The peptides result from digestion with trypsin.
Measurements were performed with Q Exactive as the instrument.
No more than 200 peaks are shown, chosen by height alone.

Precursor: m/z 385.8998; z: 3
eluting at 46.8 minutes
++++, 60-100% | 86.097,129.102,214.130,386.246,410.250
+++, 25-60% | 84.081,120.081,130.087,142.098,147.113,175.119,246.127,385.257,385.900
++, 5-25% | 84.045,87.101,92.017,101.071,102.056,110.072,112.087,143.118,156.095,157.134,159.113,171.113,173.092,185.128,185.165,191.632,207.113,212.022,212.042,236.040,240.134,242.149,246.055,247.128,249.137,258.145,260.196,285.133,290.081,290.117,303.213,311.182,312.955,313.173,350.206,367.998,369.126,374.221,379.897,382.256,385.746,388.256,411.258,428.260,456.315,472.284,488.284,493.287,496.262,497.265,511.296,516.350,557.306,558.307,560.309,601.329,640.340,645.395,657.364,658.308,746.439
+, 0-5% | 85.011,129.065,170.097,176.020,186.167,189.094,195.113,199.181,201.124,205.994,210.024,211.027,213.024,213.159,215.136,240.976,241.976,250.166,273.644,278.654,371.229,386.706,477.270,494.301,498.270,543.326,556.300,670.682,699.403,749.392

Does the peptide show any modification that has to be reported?
No.

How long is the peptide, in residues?
Peptide length = 10 residues.

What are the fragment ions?
84.045  imm E-H2O
84.081  imm K-NH3
86.097  imm L/I
87.101  imm L/I M+1
101.071  imm Q
102.056  imm E
112.087  imm R-NH3
129.102  y1-H2O
130.087  y1-NH3
147.113  y1
156.095  b3^2+
214.130  b2
250.166  y4-NH3^2+
258.145  y2-NH3
311.182  b3
371.229  y3-NH3
379.897  parent-H2O^3+
382.256  a4
385.900  parent^3+
388.256  y3
410.250  b4
411.258  b4 M+1
493.287  b5-H2O
511.296  b5
516.350  y4
640.340  b6
645.395  y5
746.439  y6

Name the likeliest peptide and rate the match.
RGPVTEKLQK
Estimated probability: 0.99
Could also be: none in contention

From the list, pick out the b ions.
b2, b3, b4, b5 and b6.

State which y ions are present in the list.
y1, y3, y4, y5 and y6.

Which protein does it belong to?
Branched-chain-amino-acid aminotransferase (ilvE, O86428), residues 277 to 286.